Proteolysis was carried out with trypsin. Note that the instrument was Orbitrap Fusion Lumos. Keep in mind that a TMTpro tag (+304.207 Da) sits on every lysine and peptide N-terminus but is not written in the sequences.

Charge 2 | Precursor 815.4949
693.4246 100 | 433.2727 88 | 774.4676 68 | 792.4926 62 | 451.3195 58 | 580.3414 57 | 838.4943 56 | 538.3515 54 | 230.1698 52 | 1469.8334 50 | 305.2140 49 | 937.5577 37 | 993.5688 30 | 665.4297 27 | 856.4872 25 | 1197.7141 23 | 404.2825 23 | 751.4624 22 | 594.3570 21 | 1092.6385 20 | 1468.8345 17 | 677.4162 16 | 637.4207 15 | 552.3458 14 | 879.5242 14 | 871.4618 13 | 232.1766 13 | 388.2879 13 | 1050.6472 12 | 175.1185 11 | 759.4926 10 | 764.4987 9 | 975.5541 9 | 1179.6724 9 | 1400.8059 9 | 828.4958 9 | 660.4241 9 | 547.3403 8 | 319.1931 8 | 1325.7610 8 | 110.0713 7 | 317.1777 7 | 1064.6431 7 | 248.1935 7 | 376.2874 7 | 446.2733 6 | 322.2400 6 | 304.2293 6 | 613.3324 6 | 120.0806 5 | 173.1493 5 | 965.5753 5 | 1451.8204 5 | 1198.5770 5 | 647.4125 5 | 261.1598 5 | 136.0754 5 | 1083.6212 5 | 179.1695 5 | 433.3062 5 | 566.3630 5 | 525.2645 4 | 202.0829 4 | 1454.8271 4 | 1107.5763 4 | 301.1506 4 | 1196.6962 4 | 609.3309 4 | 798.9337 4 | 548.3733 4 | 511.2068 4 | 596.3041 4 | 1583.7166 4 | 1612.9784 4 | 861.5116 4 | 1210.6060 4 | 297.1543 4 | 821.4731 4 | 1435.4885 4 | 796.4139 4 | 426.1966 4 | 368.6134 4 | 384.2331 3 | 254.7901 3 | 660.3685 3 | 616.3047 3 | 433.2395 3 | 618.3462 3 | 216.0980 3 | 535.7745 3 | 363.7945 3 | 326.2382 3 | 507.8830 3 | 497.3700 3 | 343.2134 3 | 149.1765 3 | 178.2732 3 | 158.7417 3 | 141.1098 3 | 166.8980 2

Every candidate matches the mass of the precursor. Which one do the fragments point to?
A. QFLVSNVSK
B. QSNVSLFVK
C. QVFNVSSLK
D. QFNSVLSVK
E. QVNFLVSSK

A, that is, QFLVSNVSK. A count of matched b and y ions gives 16 for A, 4 for B, 4 for C, 8 for D and 6 for E.

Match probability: 0.99
Assigned peaks:
| m/z | ion |
|---|---|
| 120.08 | immonium F |
| 202.08 | int SN |
| 261.16 | int FL |
| 301.15 | int VSN |
| 305.21 | whole tag |
| 433.27 | b1 |
| 433.31 | y1-H2O |
| 451.32 | y1 |
| 538.35 | y2 |
| 552.35 | a2 |
| 580.34 | b2 |
| 637.42 | y3 |
| 665.43 | a3 |
| 693.42 | b3 |
| 751.46 | y4 |
| 764.50 | a4 |
| 792.49 | b4 |
| 821.47 | y5-NH3 |
| 838.49 | y5 |
| 861.51 | b5-H2O |
| 879.52 | b5 |
| 937.56 | y6 |
| 965.58 | a6 |
| 975.55 | b6-H2O |
| 993.57 | b6 |
| 1050.65 | y7 |
| 1064.64 | a7 |
| 1092.64 | b7 |
| 1179.67 | b8 |
| 1197.71 | y8 |